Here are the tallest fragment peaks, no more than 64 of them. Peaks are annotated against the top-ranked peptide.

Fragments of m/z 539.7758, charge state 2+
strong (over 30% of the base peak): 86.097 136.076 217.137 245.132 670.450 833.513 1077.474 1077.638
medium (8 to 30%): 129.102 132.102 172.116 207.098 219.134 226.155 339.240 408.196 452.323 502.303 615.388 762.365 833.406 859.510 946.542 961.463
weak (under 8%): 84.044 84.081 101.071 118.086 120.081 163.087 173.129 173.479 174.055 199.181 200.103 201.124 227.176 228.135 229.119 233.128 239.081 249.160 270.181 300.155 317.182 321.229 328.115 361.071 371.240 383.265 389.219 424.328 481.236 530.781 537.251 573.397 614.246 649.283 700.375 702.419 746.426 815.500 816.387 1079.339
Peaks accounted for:
118.086,y1
317.182,y3
229.119,b2
649.283,b5
762.365,b6
833.406,b7
961.463,b8
228.135,y2-H2O
300.155,y3-NH3
201.124,a2
84.044,imm E-H2O
86.097,imm L/I
101.071,imm Q
136.076,imm Y
Leading candidate: DLQYELAQV (very likely)
Intensity explained: 16% | Backbone bonds with an ion: 5 of 8 | Protein: Dynein regulatory complex subunit 4 (GAS8, O95995) | Residues: 419-427 | Measured neutral mass: 1077.537 Da

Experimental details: The sample was obtained from Homo sapiens. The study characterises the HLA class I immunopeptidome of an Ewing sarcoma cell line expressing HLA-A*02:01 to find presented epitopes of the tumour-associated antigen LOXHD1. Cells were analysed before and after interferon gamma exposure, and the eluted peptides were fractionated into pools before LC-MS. Experimental condition: run type: fraction series; strain: SK-N-MC expressing HLA-A*02:01; material: cells; health: Ewing sarcoma; treatment: untreated; extract: HLA class I peptides (bb7.2 immunoprecipitation); fraction: 6. The spectra come from peptides that were not subjected to protease digestion. MS instrument: Orbitrap Fusion.